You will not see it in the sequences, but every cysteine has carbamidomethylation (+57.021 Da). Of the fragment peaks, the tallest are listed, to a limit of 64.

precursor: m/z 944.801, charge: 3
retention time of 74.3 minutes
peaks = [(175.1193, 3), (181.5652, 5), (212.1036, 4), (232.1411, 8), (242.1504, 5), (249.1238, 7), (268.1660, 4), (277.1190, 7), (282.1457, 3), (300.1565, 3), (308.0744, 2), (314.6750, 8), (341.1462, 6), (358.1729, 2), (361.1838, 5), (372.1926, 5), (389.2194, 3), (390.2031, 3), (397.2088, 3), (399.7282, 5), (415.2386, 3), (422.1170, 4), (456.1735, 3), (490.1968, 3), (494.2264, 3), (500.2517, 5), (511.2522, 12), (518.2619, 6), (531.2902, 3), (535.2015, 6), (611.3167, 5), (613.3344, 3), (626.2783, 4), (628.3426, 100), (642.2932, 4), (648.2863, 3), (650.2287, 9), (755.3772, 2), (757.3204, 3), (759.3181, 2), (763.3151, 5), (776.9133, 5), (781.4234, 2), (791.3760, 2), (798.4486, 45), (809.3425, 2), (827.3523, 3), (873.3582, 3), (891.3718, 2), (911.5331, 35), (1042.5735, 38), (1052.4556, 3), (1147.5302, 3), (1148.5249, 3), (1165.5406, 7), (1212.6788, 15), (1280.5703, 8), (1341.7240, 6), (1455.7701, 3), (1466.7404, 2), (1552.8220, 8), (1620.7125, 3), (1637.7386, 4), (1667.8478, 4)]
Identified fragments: 175.1193 y1 | 212.1036 int(PN) | 232.1411 y2 | 242.1504 int(LQ) | 249.1238 a2 | 268.1660 int(K(ac)P) | 277.1190 b2 | 282.1457 int(EK(ac)-H2O) | 300.1565 int(EK(ac)) | 308.0744 int(CM(ox)) | 314.6750 y5²⁺ | 341.1462 int(PNE) | 361.1838 y3 | 372.1926 b3-H2O | 389.2194 int(FLQ) | 390.2031 b3 | 397.2088 int(PK(ac)E) | 399.7282 y6²⁺ | 415.2386 int(K(ac)MI) | 422.1170 int(CM(ox)N) | 456.1735 int(DPNE) | 490.1968 int(M(ox)NID) | 500.2517 b4-H2O | 511.2522 int(PNEK(ac)) | 518.2619 b4 | 531.2902 y4 | 535.2015 int(LCM(ox)N) | 611.3167 y5-NH3 | 613.3344 b5-H2O | 628.3426 y5 | 642.2932 int(PNEK(ac)M) | 755.3772 int(PNEK(ac)MI) | 776.9133 y12²⁺ | 781.4234 y6-NH3 | 791.3760 b6 | 798.4486 y6 | 911.5331 y7 | 1042.5735 y8 | 1052.4556 b8 | 1147.5302 b9-H2O | 1148.5249 b9-H2O iso1 | 1165.5406 b9 | 1212.6788 y9 | 1280.5703 b10 | 1341.7240 y10 | 1455.7701 y11 | 1552.8220 y12 | 1620.7125 b13 | 1667.8478 y13
Putative peptide: EFLQLCM(ox)NIDPNEK(ac)MIK(ac)PK(ac)EGR
Confidence in the match: fairly high, 90%
Mods: oxidation on M7, acetylation on K14, acetylation on K17 and acetylation on K19
Chemical formula: C122H198N32O39S3
Explained intensity: 89%
Backbone bonds with an ion: 18 of 21
Protein: Asparagine synthetase [glutamine-hydrolyzing] 1 (ASN1, P49089)
Location: 427-448
Species: Saccharomyces cerevisiae
Neutral mass: 2831.381 Da
Residues whose order the peaks leave open: E1-F2, L5-C6, M7-N8

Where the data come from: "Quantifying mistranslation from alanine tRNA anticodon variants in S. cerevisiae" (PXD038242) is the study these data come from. The sample is from Saccharomyces cerevisiae. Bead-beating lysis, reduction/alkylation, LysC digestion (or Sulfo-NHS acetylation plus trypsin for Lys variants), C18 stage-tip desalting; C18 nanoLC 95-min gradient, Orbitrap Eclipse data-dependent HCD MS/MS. The sample: material: cells; medium: medium lacking leucine and uracil. The protease used was trypsin. Fragmentation by HCD; spectra measured on Orbitrap Eclipse.